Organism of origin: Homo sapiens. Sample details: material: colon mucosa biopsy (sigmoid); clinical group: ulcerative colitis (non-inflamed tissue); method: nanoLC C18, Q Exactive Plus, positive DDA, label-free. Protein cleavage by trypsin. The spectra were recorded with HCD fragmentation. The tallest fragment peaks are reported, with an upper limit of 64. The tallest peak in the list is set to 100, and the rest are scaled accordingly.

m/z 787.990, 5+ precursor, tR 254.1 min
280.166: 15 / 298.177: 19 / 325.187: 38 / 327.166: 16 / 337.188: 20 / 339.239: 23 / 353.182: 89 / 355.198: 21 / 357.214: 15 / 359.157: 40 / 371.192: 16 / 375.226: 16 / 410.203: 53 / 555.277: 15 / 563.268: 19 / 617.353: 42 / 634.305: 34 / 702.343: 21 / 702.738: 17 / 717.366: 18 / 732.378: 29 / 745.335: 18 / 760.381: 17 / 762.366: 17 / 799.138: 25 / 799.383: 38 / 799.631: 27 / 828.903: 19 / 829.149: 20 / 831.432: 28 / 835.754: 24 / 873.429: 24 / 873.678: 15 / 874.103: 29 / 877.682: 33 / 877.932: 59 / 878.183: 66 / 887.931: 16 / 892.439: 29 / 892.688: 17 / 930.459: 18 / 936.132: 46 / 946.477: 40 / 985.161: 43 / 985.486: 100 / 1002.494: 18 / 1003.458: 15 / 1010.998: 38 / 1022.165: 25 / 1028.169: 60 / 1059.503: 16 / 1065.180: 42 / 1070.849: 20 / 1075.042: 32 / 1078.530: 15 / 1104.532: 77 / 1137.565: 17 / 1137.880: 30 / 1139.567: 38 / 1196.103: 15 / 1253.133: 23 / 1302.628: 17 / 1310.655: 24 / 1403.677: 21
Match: EQLGPVTQEFWDNLEKETEGLRQEMSKDLEEVK selected as M+1
Assignment confidence: 90%
Elemental formula: C170H268N44O61S
Calculated monoisotopic mass: 3933.8942 Da
From protein: Apolipoprotein A-I (APOA1, P02647)
Position in protein: 86-118
Organism: Homo sapiens
Residues whose order the peaks leave open: E1-L3, G4-P5, T18-E19, G20-E24, M25-K27, L29-E30, E31-K33
Labelled peaks:
PVT-H2O internal 280.166
PVT internal 298.177
b3-H2O 353.182
GPVT internal 355.198
y3-H2O 357.214
TQE internal 359.157
b3 371.192
y3 375.226
b4-H2O 410.203
PVTQE internal 555.277
y5 617.353
PVTQEF internal 702.343
y6 732.378
y14++ 831.432
y21+++ 835.754
y22+++ 874.103
y8-NH3 930.459
y23+++ 936.132
y16++ 946.477
y24+++ 985.161
y17-NH3++ 1002.494
y17++ 1010.998
y25+++ 1028.169
y26+++ 1070.849
y18++ 1075.042
y9 1078.530
y27+++ 1104.532
y28+++ 1137.565
y19++ 1139.567
y20++ 1196.103
y21++ 1253.133
y22++ 1310.655
y23++ 1403.677